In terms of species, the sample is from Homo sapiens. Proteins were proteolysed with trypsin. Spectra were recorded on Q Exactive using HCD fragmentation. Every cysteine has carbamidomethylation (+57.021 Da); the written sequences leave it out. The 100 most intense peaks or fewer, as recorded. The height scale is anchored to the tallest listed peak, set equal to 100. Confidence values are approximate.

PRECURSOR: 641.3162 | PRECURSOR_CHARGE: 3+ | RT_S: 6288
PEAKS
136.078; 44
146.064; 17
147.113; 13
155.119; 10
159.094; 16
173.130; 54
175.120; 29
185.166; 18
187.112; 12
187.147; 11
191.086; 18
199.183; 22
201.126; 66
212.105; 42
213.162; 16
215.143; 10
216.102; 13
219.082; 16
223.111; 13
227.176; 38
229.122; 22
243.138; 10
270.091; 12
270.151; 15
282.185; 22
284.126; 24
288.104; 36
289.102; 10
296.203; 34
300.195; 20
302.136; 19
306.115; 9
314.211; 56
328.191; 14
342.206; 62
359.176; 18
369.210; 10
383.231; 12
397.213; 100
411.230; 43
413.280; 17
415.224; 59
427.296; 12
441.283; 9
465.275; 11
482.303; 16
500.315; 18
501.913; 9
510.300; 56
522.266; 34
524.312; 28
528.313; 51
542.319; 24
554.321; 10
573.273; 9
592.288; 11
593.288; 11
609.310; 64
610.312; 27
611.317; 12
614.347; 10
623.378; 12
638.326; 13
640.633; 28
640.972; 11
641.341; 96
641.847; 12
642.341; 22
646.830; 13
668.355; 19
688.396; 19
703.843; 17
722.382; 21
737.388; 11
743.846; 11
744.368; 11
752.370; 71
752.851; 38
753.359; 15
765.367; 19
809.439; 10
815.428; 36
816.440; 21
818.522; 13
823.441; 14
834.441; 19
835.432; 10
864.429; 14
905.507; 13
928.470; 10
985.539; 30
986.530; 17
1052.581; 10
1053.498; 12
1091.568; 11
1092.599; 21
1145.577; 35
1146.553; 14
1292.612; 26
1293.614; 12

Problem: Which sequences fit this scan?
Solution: MSSLPNFCGIFNHLER (confident, 99%)

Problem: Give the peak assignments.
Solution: 175.12 = y1, 191.09 = a2, 219.08 = b2, 288.10 = b3-H2O, 306.12 = b3, 554.32 = y4, 573.27 = y9++, 646.83 = y10++, 668.36 = y5, 703.84 = y11++, 743.85 = y12-NH3++, 752.37 = y12++, 815.43 = y6, 985.54 = y8, 1145.58 = y9, 1292.61 = y10, 1293.61 = y10 13C

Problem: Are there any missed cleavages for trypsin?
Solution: None.

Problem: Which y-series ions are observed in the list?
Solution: y1, y4, y5, y6, y8, y9, y10, y11 and y12.

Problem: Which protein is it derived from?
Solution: KH domain-containing RNA-binding protein QKI (QKI, Q96PU8), residues 28 to 43.